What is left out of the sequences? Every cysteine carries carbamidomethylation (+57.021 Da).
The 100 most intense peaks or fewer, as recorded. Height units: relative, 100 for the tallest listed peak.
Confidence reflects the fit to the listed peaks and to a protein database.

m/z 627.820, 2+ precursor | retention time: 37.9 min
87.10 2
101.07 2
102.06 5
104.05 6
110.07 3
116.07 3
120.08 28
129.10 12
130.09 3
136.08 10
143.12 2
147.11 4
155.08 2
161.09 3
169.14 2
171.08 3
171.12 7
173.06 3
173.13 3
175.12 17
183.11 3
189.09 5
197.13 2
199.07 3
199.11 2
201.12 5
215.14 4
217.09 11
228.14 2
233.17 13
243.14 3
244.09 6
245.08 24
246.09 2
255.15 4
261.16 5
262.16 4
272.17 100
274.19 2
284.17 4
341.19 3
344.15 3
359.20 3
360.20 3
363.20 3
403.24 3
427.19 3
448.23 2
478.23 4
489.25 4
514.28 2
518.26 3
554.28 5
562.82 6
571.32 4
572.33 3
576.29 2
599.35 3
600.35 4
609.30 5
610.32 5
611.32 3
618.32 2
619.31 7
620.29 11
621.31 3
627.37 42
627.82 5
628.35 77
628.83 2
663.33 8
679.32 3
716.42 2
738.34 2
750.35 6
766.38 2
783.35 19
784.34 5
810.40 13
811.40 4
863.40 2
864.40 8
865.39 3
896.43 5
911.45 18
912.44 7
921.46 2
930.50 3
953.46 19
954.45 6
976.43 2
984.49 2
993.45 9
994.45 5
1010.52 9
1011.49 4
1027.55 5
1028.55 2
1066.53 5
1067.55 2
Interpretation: STLGLYMEANR [99%]
Mods: none; Intensity explained: 15%; Bonds covered: 6 of 10; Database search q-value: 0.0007; From protein: Translation initiation factor eIF2B subunit gamma (EIF2B3, Q9NR50); Protein positions: 314-324; Neutral mass: 1253.625 Da; Termini: one end was not made by the enzyme
Explained peaks: 953.46 = y8, 783.35 = y6, 175.12 = y1, 620.29 = y5, 136.08 = imm(Y), 104.05 = imm(M), 189.09 = b2, 896.43 = y7, 102.06 = imm(E), 284.17 = b3-H2O, 359.20 = b4, 341.19 = b4-H2O, 171.08 = b2-H2O, 161.09 = a2

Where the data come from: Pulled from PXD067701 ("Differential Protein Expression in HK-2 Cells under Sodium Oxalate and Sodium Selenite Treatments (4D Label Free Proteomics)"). Organism(s): Homo sapiens. Recorded for this sample: strain: HK-2; material: cells. Cleavage enzyme: trypsin. Which instrument and fragmentation? Q Exactive and HCD.